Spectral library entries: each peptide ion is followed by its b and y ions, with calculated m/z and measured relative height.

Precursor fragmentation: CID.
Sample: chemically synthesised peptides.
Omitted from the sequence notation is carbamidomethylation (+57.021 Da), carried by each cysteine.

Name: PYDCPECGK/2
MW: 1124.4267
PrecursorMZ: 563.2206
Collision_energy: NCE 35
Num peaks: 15
204.134 2 y2
261.123 19 b2
364.165 16 y3
376.150 32 b3
493.208 3 y4
514.694 6 y8++
536.181 23 b4
590.260 46 y5
633.234 2 b5
750.291 43 y6
762.276 8 b6
865.318 100 y7
922.307 3 b7
979.328 2 b8
1028.381 24 y8

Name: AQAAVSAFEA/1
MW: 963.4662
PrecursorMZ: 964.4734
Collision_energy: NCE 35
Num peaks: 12
342.177 2 b4
366.166 1 y3
441.246 6 b5
524.235 1 y5
528.278 6 b6
599.315 9 b7
623.304 3 y6
694.341 3 y7
746.383 31 b8
765.378 2 y8
875.426 100 b9
893.436 15 y9

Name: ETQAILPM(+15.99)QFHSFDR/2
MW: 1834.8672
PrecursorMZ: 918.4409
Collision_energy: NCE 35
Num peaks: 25
430.193 6 b4
437.214 2 y3
524.246 7 y4
543.277 10 b5
590.764 4 y9++
647.306 6 y10++
656.361 8 b6
661.305 7 y5
703.848 3 y11++
739.366 4 y12++
753.414 2 b7
773.872 1 b13++
803.396 5 y13++
808.374 4 y6
853.920 6 y14++
900.450 23 b8
936.432 3 y7
1083.468 2 y8
1175.577 2 b10
1180.520 100 y9
1293.604 44 y10
1312.635 6 b11
1406.688 6 y11
1477.726 2 y12
1661.763 3 b14

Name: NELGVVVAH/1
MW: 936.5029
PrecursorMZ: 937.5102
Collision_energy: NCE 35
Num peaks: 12
326.182 17 y3
357.177 5 b3
414.198 5 b4
425.251 22 y4
513.267 20 b5
524.319 5 y5
581.341 19 y6
612.335 32 b6
694.425 100 y7
711.404 27 b7
782.441 35 b8
823.467 4 y8

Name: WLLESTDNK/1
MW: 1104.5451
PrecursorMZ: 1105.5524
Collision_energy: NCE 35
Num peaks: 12
376.183 6 y3
413.255 10 b3
477.230 18 y4
542.297 20 b4
564.262 84 y5
629.329 8 b5
693.305 45 y6
730.377 5 b6
806.389 100 y7
845.404 76 b7
919.473 10 y8
959.447 25 b8

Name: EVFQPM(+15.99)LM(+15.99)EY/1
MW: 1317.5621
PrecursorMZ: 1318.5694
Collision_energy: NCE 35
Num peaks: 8
571.243 2 y4
748.333 2 b6
815.331 100 y6
861.417 11 b7
943.390 7 y7
1008.453 11 b8
1090.458 11 y8
1137.495 17 b9

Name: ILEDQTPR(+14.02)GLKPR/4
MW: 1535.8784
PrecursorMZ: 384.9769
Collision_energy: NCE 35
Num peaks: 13
200.637 2 y3++
227.175 13 b2
272.172 1 y2
356.218 7 b3
394.563 4 y10+++
419.275 7 y7++
437.577 100 y11+++
469.798 6 y8++
471.245 2 b4
475.272 75 y12+++
533.828 3 y9++
591.341 5 y10++
655.862 1 y11++

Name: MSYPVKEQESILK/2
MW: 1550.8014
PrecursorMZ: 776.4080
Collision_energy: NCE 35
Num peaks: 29
260.197 7 y2
373.281 2 y3
382.143 3 b3
460.313 15 y4
479.196 3 b4
487.779 13 y8++
537.314 4 y9++
578.264 4 b5
585.840 100 y10++
589.356 4 y5
590.271 7 b10++
646.813 3 b11++
667.372 72 y11++
703.355 1 b12++
706.359 2 b6
710.888 24 y12++
717.414 12 y6
835.402 6 b7
846.457 32 y7
963.460 3 b8
974.552 32 y8
1073.620 10 y9
1092.503 12 b9
1170.673 67 y10
1179.535 7 b10
1292.619 14 b11
1333.736 4 y11
1405.703 13 b12
1420.768 2 y12

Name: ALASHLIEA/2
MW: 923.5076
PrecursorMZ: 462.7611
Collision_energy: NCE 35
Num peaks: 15
185.128 8 b2
219.098 20 y2
256.166 1 b3
291.666 7 y5++
332.182 2 y3
353.716 6 b7++
370.701 3 y7++
418.237 100 b8++
427.243 2 y8++
445.266 2 y4
593.341 4 b6
669.357 3 y6
706.425 83 b7
740.394 21 y7
835.467 20 b8

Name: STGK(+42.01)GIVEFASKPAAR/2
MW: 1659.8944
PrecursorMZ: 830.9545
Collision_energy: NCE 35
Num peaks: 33
246.156 1 y2
317.193 2 y3
414.246 66 y4
416.214 6 b4
473.235 3 b5
481.253 2 b9++
538.298 2 y10++
542.341 21 y5
560.288 1 b11++
586.320 6 b6
594.840 1 y11++
623.351 14 y12++
629.373 34 y6
685.388 6 b7
700.410 33 y7
708.404 9 y13++
736.915 45 y14++
743.899 1 b15++
787.438 10 y15++
814.430 10 b8
847.478 49 y8
961.499 7 b9
976.521 79 y9
1032.536 7 b10
1075.589 100 y10
1119.568 7 b11
1188.674 15 y11
1245.695 54 y12
1247.663 15 b12
1344.716 2 b13
1415.801 2 y13
1472.822 1 y14
1486.790 4 b15

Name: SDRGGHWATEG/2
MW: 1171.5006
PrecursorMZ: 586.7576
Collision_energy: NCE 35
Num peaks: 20
203.066 2 b2
205.082 2 y2
306.130 11 y3
359.167 5 b3
377.167 5 y4
398.678 19 b7++
416.189 1 b4
434.196 56 b8++
473.210 4 b5
484.720 54 b9++
485.728 21 y9++
543.242 2 y10++
549.242 100 b10++
563.246 18 y5
610.269 29 b6
700.305 2 y6
796.349 27 b7
814.348 2 y8
867.386 38 b8
968.433 4 b9